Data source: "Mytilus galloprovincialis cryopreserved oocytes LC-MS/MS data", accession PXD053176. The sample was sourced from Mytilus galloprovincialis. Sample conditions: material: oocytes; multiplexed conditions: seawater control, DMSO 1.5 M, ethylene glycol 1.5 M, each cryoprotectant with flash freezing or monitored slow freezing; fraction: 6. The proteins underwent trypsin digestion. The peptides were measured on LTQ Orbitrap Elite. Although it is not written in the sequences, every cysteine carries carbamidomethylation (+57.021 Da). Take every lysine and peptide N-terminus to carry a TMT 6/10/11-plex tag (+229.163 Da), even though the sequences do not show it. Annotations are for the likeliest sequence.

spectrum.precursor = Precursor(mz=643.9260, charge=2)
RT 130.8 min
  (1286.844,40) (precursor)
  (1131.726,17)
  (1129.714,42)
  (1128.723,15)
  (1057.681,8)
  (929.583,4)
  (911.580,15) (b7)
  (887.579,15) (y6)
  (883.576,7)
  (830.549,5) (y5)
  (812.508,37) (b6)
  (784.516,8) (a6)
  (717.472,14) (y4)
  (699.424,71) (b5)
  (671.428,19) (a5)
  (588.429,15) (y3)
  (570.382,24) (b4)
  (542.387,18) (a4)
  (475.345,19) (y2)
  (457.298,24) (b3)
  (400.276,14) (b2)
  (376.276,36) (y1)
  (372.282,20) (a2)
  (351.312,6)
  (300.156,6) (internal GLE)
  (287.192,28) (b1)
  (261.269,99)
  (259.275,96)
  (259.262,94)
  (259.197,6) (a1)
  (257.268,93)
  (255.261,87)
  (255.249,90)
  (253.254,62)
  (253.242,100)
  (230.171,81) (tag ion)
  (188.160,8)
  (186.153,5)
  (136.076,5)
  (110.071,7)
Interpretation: GLGLELVK
How sure: secure
Mods: only the fixed ones
Calculated mass: 1285.8375 Da
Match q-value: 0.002
From protein: C-factor (MGAL_10B065246, A0A8B6BTT4)
Taxon: Mytilus galloprovincialis
Measured neutral mass: 1285.837 Da
Stretches of unproven order: none